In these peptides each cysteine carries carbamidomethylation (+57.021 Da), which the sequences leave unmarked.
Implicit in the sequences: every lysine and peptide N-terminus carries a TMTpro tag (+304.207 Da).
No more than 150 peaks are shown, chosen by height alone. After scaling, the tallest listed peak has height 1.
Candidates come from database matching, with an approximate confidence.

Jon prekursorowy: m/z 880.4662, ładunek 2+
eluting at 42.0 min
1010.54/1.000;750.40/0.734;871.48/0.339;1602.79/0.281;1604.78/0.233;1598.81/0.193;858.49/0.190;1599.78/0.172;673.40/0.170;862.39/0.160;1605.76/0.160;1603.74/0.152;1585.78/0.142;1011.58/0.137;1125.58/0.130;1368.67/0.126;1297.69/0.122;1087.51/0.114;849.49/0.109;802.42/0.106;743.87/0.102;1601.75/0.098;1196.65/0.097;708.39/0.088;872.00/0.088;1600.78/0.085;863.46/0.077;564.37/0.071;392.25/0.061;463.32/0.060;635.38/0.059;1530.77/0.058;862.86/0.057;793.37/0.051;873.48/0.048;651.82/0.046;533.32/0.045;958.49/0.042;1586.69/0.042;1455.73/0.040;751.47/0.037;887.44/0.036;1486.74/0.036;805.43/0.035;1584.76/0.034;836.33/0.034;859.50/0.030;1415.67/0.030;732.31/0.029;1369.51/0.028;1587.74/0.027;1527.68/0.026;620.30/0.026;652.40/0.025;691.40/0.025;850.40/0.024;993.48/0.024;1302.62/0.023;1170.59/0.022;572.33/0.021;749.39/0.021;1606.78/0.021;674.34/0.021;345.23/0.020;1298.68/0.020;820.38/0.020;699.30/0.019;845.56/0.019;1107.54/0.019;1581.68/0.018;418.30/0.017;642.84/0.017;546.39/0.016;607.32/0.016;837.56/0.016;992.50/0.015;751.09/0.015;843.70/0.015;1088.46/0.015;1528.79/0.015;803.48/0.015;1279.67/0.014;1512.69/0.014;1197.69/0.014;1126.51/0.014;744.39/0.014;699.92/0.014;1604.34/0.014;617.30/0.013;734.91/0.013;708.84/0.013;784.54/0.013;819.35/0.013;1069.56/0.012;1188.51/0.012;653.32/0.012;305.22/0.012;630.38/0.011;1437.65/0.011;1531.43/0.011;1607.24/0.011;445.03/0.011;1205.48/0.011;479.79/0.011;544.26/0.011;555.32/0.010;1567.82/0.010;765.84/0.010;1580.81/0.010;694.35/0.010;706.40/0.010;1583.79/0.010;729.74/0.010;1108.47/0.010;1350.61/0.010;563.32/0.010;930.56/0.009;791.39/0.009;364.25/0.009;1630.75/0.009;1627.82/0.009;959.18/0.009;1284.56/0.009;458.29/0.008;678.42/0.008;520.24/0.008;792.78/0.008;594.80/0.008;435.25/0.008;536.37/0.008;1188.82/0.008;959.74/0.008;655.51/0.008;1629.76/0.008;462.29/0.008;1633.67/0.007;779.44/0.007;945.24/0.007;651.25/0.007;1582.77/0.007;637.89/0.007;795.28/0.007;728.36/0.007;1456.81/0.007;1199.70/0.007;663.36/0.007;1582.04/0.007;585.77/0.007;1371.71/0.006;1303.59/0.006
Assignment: SATADHAETNLAVR
Match confidence: 99%
Mods: only the fixed ones | Calculated monoisotopic mass: 1758.9185 Da | Backbone bonds with an ion: 13 of 13 | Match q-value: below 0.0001 | Protein match: DUF3052 domain-containing protein (KY5_2446c, A0A291Q7R5) | Organism: Streptomyces formicae
Peak assignments: 1010.54 y_9+ | 750.40 b_5+ | 871.48 p-H2O++ | 673.40 y_6+ | 1585.78 b_13+ | 1011.58 y_9+ 13C | 1125.58 y_10+ | 1368.67 y_13+ | 1297.69 y_12+ | 1087.51 b_8+ | 802.42 y_7+ | 743.87 b_12++ | 1196.65 y_11+ | 708.39 b_11++ | 564.37 b_3+ | 392.25 b_1+ | 463.32 b_2+ | 635.38 b_4+ | 793.37 b_13++ | 873.48 y_8+ | 651.82 b_10++ | 958.49 b_7+ | 1586.69 b_13+ 13C | 887.44 b_6+ | 1486.74 b_12+ | 1415.67 b_11+ | 732.31 b_5-H2O+ | 1369.51 y_13+ 13C | 993.48 y_9-NH3+ | 1302.62 b_10+ | 1170.59 b_9-H2O+ | 572.33 y_5+ | 674.34 y_6+ 13C | 345.23 y_3+ | 1298.68 y_12+ 13C | 1088.46 b_8+ 13C | 803.48 y_7+ 13C | 1197.69 y_11+ 13C | 1126.51 y_10+ 13C | 1303.59 b_10+ 13C

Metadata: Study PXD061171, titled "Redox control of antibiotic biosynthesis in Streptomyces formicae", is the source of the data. Derived from Streptomyces formicae. The proteins underwent trypsin digestion. For these measurements the instrument was Orbitrap Eclipse and fragmentation was done by CID. The fragment scans are low resolution (about ±0.5 m/z).